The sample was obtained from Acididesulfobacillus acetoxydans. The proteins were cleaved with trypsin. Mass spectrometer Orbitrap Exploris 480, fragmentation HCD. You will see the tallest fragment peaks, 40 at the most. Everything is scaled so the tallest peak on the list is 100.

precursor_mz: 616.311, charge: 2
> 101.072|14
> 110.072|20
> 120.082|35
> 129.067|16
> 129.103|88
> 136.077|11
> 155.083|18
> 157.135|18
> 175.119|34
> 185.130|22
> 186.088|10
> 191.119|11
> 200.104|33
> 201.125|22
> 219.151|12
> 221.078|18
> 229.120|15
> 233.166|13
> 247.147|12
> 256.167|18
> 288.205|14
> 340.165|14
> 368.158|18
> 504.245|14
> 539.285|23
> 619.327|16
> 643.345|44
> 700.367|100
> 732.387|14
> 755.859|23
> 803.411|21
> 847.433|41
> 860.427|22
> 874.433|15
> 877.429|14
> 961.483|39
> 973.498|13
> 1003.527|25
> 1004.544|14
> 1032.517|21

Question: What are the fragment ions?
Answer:
m/z 175.119: y1 +R
m/z 288.205: y2 +L
m/z 643.345: y5 +PEE
m/z 700.367: y6 +G
m/z 847.433: y7 +F
m/z 961.483: y8 +N
m/z 1032.517: y9 +A
m/z 129.067: b2 +AG
m/z 200.104: b3 +A
m/z 368.158: b5-NH3
m/z 101.072: a2
m/z 155.083: int. GP
m/z 186.088: int. AN
m/z 120.082: F immonium

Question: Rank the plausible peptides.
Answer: AGAANFGPEELR
Probability correct: 0.99

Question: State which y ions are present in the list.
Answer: y1, y2, y5, y6, y7, y8 and y9.

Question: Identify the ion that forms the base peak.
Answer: The annotation at m/z 700.367 is y6, which stands for the last 6 residues (GPEELR), charge 1+.